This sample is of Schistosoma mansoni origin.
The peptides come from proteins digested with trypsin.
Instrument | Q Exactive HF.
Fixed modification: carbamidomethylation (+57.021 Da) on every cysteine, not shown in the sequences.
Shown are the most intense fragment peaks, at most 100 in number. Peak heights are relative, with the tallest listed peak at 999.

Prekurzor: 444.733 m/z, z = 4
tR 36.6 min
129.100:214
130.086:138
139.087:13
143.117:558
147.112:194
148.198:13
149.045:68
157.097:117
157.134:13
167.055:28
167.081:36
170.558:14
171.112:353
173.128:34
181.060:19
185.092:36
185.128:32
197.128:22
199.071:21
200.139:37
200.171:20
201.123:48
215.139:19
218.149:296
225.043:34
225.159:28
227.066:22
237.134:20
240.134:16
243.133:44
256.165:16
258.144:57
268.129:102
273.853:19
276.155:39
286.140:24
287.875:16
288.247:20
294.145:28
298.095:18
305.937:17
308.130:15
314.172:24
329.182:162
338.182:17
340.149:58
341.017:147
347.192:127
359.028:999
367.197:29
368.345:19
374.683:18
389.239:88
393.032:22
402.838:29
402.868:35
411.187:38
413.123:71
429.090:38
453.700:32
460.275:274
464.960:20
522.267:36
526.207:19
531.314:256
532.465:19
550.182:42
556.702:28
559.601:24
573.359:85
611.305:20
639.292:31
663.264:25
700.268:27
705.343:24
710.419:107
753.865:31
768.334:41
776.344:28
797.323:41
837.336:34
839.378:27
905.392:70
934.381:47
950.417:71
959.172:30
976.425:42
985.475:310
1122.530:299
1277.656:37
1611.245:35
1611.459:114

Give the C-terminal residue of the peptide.
K, lysine.

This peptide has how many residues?
16 residues in total.

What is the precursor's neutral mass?
A neutral mass of 1774.903 Da follows from (m/z − 1.00728) × 4.

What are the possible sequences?
1. VAVPSTVHCDHLIEAK [very strong]

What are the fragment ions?
mz,ion
129.100,y1-H2O
130.086,y1-NH3
143.117,a2
147.112,y1
157.097,int. PS-CO
167.081,int. PS-H2O
171.112,b2
185.092,int. PS
197.128,int. VP
200.139,y2-H2O
201.123,y2-NH3
215.139,int. IE-CO
218.149,y2
237.134,int. VH
243.133,int. IE
268.129,int. PST-H2O
286.140,int. PST
298.095,int. HC
314.172,int. IEA
329.182,y3-H2O
338.182,int. TVH
347.192,y3
413.123,int. HCD
460.275,y4
522.267,int. PSTVH
526.207,int. CDHL
550.182,int. HCDH
573.359,y5
611.305,y10++
705.343,y12++
710.419,y6
753.865,y13++
985.475,y8
1122.530,y9

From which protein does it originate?
Aconitate hydratase, mitochondrial (A0A3Q0KGR3), residues 111 to 126.